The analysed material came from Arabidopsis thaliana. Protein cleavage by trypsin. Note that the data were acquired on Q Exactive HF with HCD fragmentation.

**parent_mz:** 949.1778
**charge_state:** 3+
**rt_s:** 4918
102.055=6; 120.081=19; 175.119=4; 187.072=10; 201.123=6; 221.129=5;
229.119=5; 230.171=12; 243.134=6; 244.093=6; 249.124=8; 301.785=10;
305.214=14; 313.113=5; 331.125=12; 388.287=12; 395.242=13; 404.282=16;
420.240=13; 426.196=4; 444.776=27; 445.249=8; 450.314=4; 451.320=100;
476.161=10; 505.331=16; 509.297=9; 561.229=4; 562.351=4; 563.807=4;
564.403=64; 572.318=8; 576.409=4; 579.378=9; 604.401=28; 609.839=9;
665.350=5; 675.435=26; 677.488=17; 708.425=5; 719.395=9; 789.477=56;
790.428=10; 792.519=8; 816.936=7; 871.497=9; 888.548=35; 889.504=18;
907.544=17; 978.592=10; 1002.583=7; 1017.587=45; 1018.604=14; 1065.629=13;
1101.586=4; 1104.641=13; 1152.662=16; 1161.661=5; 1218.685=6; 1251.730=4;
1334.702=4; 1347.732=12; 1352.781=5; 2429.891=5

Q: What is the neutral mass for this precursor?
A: Mass (neutral) 2844.512 Da, computed as (m/z − 1.00728) × 3.

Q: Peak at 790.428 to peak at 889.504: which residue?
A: They sit 99.076 apart, and that matches valine (V) (residue mass 99.068).

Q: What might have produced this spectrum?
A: (+304.21)-N(+0.98)GLEAVIESDLQGLTEYEQK(+304.21)
Confidence in the match: 0.90

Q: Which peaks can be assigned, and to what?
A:
451.320 y1
579.378 y2
708.425 y3
871.497 y4
1101.586 y6
420.240 b1
719.395 b4
790.428 b5
889.504 b6
1002.583 b7
562.351 a3
102.055 immonium E
305.214 intact tag

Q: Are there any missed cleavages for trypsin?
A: Zero missed sites.

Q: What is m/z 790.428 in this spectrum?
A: The ion b5 gives the peak at m/z 790.428; it corresponds to the first 5 residues (NGLEA), charge 1+.

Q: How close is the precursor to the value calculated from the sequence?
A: Computed m/z 949.1703, giving +7.9 ppm error.